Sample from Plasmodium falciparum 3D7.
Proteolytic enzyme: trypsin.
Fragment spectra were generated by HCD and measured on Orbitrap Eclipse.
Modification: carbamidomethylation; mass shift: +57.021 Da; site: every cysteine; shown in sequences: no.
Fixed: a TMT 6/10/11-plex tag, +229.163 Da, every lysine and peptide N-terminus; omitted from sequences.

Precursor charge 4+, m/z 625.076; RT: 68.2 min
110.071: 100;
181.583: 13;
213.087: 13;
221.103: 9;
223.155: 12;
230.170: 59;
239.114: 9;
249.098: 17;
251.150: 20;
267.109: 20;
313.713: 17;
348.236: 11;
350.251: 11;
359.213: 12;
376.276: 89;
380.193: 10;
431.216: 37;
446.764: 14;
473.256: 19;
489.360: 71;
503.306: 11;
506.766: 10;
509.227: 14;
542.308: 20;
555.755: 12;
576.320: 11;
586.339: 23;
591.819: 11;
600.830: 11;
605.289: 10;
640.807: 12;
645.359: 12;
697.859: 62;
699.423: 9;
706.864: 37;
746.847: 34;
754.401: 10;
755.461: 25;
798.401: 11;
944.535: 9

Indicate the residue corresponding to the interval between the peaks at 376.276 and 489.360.
Gap: 113.084 | Match: leucine or isoleucine (L/I) | Residue mass: 113.084

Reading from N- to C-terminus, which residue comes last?
K, lysine.

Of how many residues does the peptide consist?
17 residues in total.

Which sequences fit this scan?
ELERS(+79.97)GEVAPDIHEHIK
How sure: high, 99%

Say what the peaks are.
110.07: immonium H; 376.28: y1+; 489.36: y2+; 697.86: b11-H3PO4++; 230.17: tag ion; 746.85: b11++; 755.46: y4+; 267.11: internal HE; 251.15: internal IH; 313.71: y3++; 249.10: internal HE-H2O; 446.76: y5++; 213.09: internal PD; 555.76: b7++; 223.16: internal IH-CO; 359.21: b1+; 640.81: b9++; 600.83: y8-NH3++; 503.31: y6++; 591.82: b9-H3PO4++; 605.29: b8++; 380.19: internal IHE; 754.40: b12-H3PO4++; 506.77: b7-H3PO4++; 239.11: internal HE-CO

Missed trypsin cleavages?
missed=1; after R4.

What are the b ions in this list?
b1, b7, b8, b9 and b11.